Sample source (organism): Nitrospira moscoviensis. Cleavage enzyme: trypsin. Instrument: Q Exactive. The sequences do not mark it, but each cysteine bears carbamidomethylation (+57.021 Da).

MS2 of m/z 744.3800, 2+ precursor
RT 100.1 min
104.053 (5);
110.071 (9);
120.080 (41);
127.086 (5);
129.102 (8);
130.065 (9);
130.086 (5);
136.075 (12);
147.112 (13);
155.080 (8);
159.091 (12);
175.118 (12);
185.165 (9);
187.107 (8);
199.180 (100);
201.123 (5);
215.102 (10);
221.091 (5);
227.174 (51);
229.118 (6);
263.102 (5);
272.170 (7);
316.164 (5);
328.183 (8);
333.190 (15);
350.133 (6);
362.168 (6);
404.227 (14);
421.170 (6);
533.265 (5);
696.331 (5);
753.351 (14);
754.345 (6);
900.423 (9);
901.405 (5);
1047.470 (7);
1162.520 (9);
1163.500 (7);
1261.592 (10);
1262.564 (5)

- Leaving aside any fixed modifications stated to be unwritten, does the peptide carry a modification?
  Nope.

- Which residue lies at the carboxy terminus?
  K, that is, lysine.

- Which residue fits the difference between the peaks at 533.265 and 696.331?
  Gap of 163.066 observed, consistent with residue mass 163.063 for tyrosine (Y).

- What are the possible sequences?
  1. IIVDFFGYEAWK, high, 99%

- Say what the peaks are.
  120.080 Imm-F; 129.102 y1-H2O; 130.086 y1-NH3; 136.075 Imm-Y; 147.112 y1; 159.091 Imm-W; 187.107 int. VD-CO; 199.180 a2; 215.102 int. VD; 221.091 int. GY; 227.174 b2; 263.102 int. DF; 316.164 y2-NH3; 328.183 int. IVD; 333.190 y2; 350.133 int. GYE; 362.168 int. VDF; 404.227 y3; 421.170 int. GYEA; 533.265 y4; 696.331 y5; 753.351 y6; 900.423 y7; 1162.520 y9; 1261.592 y10